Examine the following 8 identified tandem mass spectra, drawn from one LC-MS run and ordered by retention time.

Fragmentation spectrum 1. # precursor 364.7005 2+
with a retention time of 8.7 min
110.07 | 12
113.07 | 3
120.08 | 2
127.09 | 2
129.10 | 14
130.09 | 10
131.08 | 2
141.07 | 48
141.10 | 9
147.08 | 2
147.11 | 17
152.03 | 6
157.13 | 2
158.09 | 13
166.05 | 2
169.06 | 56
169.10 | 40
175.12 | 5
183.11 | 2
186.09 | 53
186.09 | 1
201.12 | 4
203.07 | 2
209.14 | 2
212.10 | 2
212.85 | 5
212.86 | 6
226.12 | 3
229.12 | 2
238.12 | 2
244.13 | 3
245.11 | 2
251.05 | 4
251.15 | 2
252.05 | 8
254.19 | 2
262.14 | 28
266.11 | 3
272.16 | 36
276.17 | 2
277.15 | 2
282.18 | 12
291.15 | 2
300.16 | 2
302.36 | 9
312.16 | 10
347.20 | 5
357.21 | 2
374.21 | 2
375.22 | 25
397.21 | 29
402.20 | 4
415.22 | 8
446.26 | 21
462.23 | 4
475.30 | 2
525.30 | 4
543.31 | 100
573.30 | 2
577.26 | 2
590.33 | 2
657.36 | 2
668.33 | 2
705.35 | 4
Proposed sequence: ANPAIDK, high, 99%
Theoretical neutral mass: 727.3865 Da; Cleavages seen: 6 of 6; Residues whose order the peaks leave open: none
Assignments:
- y5, 543.31
- b2-NH3, 169.06
- b2, 186.09
- PA internal, 169.10
- y5++, 272.16
- PAID internal, 397.21
- y2, 262.14
- y3, 375.22
- y4, 446.26
- y1, 147.11
- y1-H2O, 129.10
- a2, 158.09
- PAI internal, 282.18
- y1-NH3, 130.09
- PA-CO internal, 141.10
- ID-CO internal, 201.12
- y5-H2O, 525.30
- y2-H2O, 244.13
- b3-NH3, 266.11
- ID internal, 229.12
- y3-H2O, 357.21
- y6, 657.36
- AID internal, 300.16
- NP internal, 212.10
- y2-NH3, 245.11

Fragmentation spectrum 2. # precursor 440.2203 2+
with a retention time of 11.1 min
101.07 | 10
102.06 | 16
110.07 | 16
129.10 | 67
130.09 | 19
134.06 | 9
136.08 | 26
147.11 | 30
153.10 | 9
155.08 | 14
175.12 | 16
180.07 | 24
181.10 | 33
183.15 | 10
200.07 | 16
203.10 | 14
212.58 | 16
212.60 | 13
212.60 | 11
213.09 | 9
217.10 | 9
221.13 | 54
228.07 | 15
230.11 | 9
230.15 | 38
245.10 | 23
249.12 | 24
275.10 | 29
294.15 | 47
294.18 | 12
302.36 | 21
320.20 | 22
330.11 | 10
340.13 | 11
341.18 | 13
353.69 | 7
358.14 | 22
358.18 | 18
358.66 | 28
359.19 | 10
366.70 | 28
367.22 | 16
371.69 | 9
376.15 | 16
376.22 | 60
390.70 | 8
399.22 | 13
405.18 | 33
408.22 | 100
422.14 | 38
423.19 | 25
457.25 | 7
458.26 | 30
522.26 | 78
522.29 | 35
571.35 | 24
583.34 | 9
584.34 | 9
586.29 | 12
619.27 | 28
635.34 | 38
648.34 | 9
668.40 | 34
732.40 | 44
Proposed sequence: M[Oxidation]PLVEM[Oxidation]K, high, 99%
Theoretical neutral mass: 878.4242 Da; Cleavages seen: 6 of 6; Residues whose order the peaks leave open: none
Assignments:
- prec-CH4SO++, 408.22
- y4, 522.26
- y1-H2O, 129.10
- y2, 294.15
- y6, 732.40
- y2-CH4SO, 230.15
- y5, 635.34
- b5-CH4SO, 522.29
- y6-CH4SO, 668.40
- b2-CH4SO, 181.10
- y3-H2O, 405.18
- y1, 147.11
- y4-CH4SO, 458.26
- y6++, 366.70
- y3, 423.19
- y5-CH4SO, 571.35
- b2, 245.10
- y1-NH3, 130.09
- b3, 358.18
- VEM[Oxidation] internal, 376.15
- imm(E), 102.06
- b5, 586.29
- b3-CH4SO, 294.18
- y3-CH4SO, 359.19
- a2, 217.10
- b4, 457.25

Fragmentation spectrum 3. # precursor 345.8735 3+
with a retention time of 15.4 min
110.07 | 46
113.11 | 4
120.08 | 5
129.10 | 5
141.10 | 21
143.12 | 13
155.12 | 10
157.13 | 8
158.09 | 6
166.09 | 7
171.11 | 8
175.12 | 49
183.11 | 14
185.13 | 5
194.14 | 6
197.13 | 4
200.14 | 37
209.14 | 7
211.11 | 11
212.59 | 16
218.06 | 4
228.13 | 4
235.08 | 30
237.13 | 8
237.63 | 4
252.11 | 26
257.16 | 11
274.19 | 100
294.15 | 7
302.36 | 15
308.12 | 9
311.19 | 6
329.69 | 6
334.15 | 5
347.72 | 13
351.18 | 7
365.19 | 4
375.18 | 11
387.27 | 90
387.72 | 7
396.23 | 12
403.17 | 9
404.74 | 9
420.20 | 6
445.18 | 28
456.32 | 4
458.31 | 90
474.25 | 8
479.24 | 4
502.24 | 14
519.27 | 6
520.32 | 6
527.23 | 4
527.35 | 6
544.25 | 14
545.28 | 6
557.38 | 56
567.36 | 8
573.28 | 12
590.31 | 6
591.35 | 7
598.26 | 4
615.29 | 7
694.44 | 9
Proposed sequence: NLNHVAIVR, high, 99%
Theoretical neutral mass: 1034.5985 Da; Cleavages seen: 7 of 8; Residues whose order the peaks leave open: N1-L2
Assignments:
- y2, 274.19
- y4, 458.31
- y3, 387.27
- y5, 557.38
- y1, 175.12
- imm(H), 110.07
- a2, 200.14
- NH internal, 252.11
- VA-CO internal, 143.12
- y6++, 347.72
- y7-NH3++, 396.23
- b2-NH3, 211.11
- y2-NH3, 257.16
- y7++, 404.74
- y6, 694.44
- VA internal, 171.11
- HV internal, 237.13
- AI-CO internal, 157.13
- HV-CO internal, 209.14
- NHV internal, 351.18
- y3++, 194.14
- y1-NH3, 158.09
- AI internal, 185.13
- LNH internal, 365.19
- b2, 228.13
- b4, 479.24

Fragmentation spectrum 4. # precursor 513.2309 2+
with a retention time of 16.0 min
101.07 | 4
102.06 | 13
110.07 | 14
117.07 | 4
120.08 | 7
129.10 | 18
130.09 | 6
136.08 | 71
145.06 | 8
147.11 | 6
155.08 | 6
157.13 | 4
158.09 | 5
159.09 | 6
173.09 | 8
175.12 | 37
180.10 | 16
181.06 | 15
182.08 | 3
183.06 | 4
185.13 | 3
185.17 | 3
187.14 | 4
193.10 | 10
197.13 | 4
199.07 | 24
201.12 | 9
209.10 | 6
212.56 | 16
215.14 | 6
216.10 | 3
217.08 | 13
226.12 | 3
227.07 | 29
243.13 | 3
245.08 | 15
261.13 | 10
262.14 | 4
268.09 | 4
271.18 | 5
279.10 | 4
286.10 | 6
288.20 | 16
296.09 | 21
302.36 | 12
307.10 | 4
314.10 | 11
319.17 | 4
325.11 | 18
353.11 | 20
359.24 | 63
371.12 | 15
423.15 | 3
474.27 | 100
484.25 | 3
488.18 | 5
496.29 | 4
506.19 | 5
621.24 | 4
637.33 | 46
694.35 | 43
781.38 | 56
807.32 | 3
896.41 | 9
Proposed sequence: EDSGYDALR, high, 99%
Theoretical neutral mass: 1024.4462 Da; Cleavages seen: 8 of 8; Residues whose order the peaks leave open: none
Assignments:
- y4, 474.27
- imm(Y), 136.08
- y3, 359.24
- y7, 781.38
- y5, 637.33
- y6, 694.35
- y1, 175.12
- b2-H2O, 227.07
- y2, 288.20
- b2, 245.08
- b4-H2O, 371.12
- a1, 102.06
- a2, 217.08
- b3-H2O, 314.10
- y8, 896.41
- SG internal, 145.06
- y1-NH3, 158.09
- y2-NH3, 271.18
- YD internal, 279.10
- AL-CO internal, 157.13
- SG-CO internal, 117.07
- y5++, 319.17
- DSGY internal, 423.15
- AL internal, 185.13

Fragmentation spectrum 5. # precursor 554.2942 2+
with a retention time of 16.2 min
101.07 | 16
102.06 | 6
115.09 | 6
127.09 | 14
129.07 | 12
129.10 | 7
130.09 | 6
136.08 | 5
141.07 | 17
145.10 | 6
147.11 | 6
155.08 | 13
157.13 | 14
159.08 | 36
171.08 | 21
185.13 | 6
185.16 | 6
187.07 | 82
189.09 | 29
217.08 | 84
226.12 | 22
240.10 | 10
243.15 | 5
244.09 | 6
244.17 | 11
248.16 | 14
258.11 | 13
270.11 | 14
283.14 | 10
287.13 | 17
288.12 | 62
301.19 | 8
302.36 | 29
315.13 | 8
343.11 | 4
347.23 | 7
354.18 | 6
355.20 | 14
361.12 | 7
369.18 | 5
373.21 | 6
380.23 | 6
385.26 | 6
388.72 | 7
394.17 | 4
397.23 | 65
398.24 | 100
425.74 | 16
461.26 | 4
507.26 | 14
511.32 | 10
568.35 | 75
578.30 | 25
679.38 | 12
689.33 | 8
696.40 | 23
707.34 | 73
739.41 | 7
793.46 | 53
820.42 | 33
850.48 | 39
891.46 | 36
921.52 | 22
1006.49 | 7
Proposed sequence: GEAGPQGLPGPK, high, 99%
Theoretical neutral mass: 1106.5720 Da; Cleavages seen: 10 of 11; Residues whose order the peaks leave open: G1-E2
Assignments:
- y4, 398.24
- b2, 187.07
- y6, 568.35
- y8++, 397.23
- y8, 793.46
- y9, 850.48
- a2, 159.08
- y7, 696.40
- y10, 921.52
- PQ internal, 226.12
- a4, 287.13
- imm(Q), 101.07
- y9++, 425.74
- GP-CO internal, 127.09
- GP internal, 155.08
- b3, 258.11
- AG internal, 129.07
- y7-NH3, 679.38
- y2, 244.17
- y5, 511.32
- GPQ internal, 283.14
- b3-H2O, 240.10
- b4, 315.13
- y3, 301.19
- y8-NH3++, 388.72
- y1-H2O, 129.10
- y1, 147.11
- imm(E), 102.06
- AGPQ internal, 354.18
- y4-H2O, 380.23
- y1-NH3, 130.09
- y10++, 461.26
- b5-H2O, 394.17

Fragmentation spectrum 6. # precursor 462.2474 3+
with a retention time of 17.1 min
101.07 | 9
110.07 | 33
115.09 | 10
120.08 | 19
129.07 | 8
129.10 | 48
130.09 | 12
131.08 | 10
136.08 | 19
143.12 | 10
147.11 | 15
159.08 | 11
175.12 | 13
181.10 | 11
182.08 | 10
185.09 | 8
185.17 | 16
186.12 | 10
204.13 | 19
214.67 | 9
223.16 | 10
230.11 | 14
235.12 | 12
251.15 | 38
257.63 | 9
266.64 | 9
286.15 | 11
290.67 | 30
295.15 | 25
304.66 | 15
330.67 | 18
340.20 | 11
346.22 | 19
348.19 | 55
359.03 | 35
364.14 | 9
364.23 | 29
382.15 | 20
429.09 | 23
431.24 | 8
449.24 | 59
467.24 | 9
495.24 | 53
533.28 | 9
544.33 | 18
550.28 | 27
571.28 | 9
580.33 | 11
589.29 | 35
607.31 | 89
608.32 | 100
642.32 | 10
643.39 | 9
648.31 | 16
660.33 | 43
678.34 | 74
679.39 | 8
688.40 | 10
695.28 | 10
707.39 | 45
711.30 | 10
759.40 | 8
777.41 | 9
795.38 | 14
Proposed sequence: M[Oxidation]PHLLVAGTTGSGK, high, 99%
Theoretical neutral mass: 1383.7180 Da; Cleavages seen: 10 of 13; Residues whose order the peaks leave open: M1-H3, G11-S12
Assignments:
- b5, 608.32
- y7, 607.31
- y8, 678.34
- y5, 449.24
- y4, 348.19
- b4, 495.24
- y1-H2O, 129.10
- b6, 707.39
- y8-H2O, 660.33
- HL internal, 251.15
- y7-H2O, 589.29
- imm(H), 110.07
- HLL internal, 364.23
- y6, 550.28
- y7-H2O++, 295.15
- b3, 382.15
- y2, 204.13
- b5-CH4SO, 544.33
- y8-H2O++, 330.67
- y1, 147.11
- b5++, 304.66
- AGT internal, 230.11
- PH internal, 235.12
- y1-NH3, 130.09
- a5, 580.33
- b2-CH4SO, 181.10
- GT internal, 159.08
- HL-CO internal, 223.16
- y2-H2O, 186.12
- GT-CO internal, 131.08
- y9, 777.41
- a4, 467.24
- b3-H2O, 364.14
- y6-H2O++, 266.64
- AG-CO internal, 101.07
- b6-CH4SO, 643.39
- a6, 679.39
- AG internal, 129.07
- y9-H2O, 759.40
- b4-CH4SO, 431.24

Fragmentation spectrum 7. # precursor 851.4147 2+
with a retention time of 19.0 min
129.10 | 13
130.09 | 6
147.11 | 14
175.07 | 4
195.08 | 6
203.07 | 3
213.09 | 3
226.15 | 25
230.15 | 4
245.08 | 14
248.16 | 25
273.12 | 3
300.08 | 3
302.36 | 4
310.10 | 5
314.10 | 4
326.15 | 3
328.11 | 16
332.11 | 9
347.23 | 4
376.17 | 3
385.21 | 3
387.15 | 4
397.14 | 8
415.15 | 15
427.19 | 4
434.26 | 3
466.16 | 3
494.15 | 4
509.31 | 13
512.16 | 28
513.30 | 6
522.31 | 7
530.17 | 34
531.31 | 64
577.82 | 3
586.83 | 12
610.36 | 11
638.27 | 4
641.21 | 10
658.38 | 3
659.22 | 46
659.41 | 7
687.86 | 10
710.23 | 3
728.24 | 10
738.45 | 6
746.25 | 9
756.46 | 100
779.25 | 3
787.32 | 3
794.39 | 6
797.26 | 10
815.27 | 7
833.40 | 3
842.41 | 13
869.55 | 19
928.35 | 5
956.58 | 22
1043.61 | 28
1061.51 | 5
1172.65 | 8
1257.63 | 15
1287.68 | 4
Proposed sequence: [Gln->pyro-Glu]-QTDSDESSLPKPSVTK, high, 99%
Theoretical neutral mass: 1700.8105 Da; Cleavages seen: 14 of 15; Residues whose order the peaks leave open: Q1-T2
Assignments:
- y7, 756.46
- y5, 531.31
- b6, 659.22
- b5, 530.17
- b5-H2O, 512.16
- y10, 1043.61
- PK internal, 226.15
- y2, 248.16
- y9, 956.58
- y8, 869.55
- b3, 328.11
- b4, 415.15
- y1, 147.11
- DE internal, 245.08
- y1-H2O, 129.10
- prec-H2O++, 842.41
- PKPSV internal, 509.31
- y11++, 586.83
- PKPSVT internal, 610.36
- b7-H2O, 728.24
- b6-H2O, 641.21
- y13++, 687.86
- SDE internal, 332.11
- b7, 746.25
- y11, 1172.65
- b4-H2O, 397.14
- y10++, 522.31
- b8-H2O, 815.27
- y6, 659.41
- y5-H2O, 513.30
- y7-H2O, 738.45
- y1-NH3, 130.09
- b2-H2O, 195.08
- b9-H2O, 928.35
- b3-H2O, 310.10
- y2-H2O, 230.15
- a4, 387.15
- y3, 347.23
- y12, 1287.68
- SDE-H2O internal, 314.10
- SS internal, 175.07
- y4, 434.26
- DS internal, 203.07
- SSLP internal, 385.21
- y11-H2O++, 577.82
- b2, 213.09

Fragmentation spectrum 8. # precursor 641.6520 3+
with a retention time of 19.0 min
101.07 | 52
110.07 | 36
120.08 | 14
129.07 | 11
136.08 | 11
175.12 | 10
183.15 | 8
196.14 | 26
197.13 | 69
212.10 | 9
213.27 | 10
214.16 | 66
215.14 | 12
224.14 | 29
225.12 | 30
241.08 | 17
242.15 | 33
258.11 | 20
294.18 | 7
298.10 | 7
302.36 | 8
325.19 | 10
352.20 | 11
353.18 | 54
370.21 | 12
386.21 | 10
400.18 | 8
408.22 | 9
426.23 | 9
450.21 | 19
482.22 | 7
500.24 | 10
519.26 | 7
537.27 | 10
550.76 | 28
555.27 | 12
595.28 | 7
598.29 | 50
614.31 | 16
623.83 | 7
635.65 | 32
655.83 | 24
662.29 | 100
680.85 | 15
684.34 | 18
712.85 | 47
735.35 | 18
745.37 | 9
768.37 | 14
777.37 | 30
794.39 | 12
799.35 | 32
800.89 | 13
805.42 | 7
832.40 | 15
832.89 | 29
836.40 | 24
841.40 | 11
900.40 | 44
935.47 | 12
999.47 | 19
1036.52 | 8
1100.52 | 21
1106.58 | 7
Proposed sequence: QLQEGGPLTVTHPDM[Oxidation]QR, high, 99%
Theoretical neutral mass: 1921.9316 Da; Cleavages seen: 12 of 16; Residues whose order the peaks leave open: Q1-L2, P7-L8, P13-D14, M15-Q16
Assignments:
- y5, 662.29
- LT-H2O internal, 197.13
- a2, 214.16
- b3-NH3, 353.18
- a1, 101.07
- y10-H2O++, 598.29
- y13++, 712.85
- y7, 900.40
- imm(H), 110.07
- b2, 242.15
- y6, 799.35
- prec-H2O+++, 635.65
- b2-NH3, 225.12
- y14++, 777.37
- b2-H2O, 224.14
- y15-NH3++, 832.89
- y9++, 550.76
- y11++, 655.83
- y7-CH4SO, 836.40
- y9, 1100.52
- QE internal, 258.11
- y8, 999.47
- y3, 450.21
- y12++, 684.34
- y6-CH4SO, 735.35
- y13-CH4SO++, 680.85
- y15-H2O++, 832.40
- y14-H2O++, 768.37
- LT internal, 215.14
- b3, 370.21
- y8-CH4SO, 935.47
- b3-H2O, 352.20
- y15++, 841.40
- y3-CH4SO, 386.21
- y1, 175.12
- GGPL internal, 325.19
- y8++, 500.24
- GGP internal, 212.10
- y14-CH4SO++, 745.37
- y9-CH4SO, 1036.52
- y6++, 400.18
- b4-NH3, 482.22
- y11-CH4SO++, 623.83
- b8-H2O, 805.42
- b6-H2O, 595.28
- b11-H2O, 1106.58

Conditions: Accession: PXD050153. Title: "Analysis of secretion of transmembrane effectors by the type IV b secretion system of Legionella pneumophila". The sample originates from Legionella pneumophila. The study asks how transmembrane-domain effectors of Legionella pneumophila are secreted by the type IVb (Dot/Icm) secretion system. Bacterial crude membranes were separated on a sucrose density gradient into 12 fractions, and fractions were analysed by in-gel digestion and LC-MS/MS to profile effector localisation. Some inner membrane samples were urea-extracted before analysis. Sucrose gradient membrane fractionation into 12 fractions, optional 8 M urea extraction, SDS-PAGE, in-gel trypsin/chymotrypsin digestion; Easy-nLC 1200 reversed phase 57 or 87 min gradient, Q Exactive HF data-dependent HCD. The peptides come from proteins digested with trypsin. Fragmentation method: HCD.